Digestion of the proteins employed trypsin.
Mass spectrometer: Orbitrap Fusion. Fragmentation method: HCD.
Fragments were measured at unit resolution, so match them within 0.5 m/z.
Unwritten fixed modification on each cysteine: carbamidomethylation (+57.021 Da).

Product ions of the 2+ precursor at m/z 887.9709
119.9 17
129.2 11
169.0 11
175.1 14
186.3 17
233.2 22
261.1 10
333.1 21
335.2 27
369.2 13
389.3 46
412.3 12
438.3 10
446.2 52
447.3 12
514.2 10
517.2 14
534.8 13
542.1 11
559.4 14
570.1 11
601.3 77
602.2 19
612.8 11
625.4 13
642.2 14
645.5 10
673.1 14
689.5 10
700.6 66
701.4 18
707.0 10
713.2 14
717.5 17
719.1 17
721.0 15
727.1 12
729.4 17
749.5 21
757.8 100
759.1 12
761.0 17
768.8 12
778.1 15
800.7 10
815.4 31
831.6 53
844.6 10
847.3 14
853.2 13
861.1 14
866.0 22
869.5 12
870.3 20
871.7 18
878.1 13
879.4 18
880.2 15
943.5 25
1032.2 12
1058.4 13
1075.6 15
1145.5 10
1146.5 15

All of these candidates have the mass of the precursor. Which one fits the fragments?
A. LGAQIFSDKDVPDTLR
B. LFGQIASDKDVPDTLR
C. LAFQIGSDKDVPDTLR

B = LFGQIASDKDVPDTLR. Totals of matched b and y ions: 12 for A, 17 for B and 13 for C.

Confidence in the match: 0.99
Annotation: y1 = 175.1, a2 = 233.2, b2 = 261.1, y3 = 389.3, b4 = 446.2, b4 M+1 = 447.3, b5 = 559.4, y5 = 601.3, y5 M+1 = 602.2, a7 = 689.5, y6 = 700.6, y6 M+1 = 701.4, b7 = 717.5, y13^2 = 729.4, y14^2 = 757.8, y7 = 815.4, y15^2 = 831.6, y8 = 943.5, b10 = 1075.6, y10 = 1145.5